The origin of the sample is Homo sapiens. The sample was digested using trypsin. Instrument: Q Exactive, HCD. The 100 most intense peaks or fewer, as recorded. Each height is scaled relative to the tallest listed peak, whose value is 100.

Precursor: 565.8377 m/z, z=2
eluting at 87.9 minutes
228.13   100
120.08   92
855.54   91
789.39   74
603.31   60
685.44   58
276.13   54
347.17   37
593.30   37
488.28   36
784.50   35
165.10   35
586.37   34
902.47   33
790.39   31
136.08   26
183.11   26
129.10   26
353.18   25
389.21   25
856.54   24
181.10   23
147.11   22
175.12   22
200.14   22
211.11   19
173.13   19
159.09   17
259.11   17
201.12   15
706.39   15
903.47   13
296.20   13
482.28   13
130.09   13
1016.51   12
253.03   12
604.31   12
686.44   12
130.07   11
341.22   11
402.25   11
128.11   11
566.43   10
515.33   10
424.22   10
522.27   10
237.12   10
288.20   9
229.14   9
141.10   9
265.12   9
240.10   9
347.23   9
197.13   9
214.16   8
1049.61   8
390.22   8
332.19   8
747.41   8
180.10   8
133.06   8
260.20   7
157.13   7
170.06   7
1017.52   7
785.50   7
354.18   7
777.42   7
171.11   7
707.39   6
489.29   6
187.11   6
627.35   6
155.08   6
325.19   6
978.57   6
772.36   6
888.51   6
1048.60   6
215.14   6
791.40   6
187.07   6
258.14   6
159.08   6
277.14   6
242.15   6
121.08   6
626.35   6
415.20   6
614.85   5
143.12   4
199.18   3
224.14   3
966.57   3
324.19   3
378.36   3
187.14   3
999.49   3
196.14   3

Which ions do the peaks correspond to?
{"175.12": "y1 +R", "402.25": "y4 +AVG", "515.33": "y5 +L", "586.37": "y6 +A", "685.44": "y7 +V", "784.50": "y8 +V", "855.54": "y9 +A", "276.13": "b2 +FQ", "347.17": "b3 +A", "966.57": "y10-NH3", "259.11": "b2-NH3", "228.13": "internal-AVG", "341.22": "internal-AVVA", "120.08": "imm F", "121.08": "imm F+i", "229.14": "internal-AVG+i", "277.14": "b2+i", "686.44": "y7+i", "785.50": "y8+i", "856.54": "y9+i"}

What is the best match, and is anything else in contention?
FQAVVALAVGR (very high)

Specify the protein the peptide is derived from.
Condensin complex subunit 1 (NCAPD2, Q15021), residues 402 to 412.

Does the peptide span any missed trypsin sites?
No.

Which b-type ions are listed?
b2 and b3.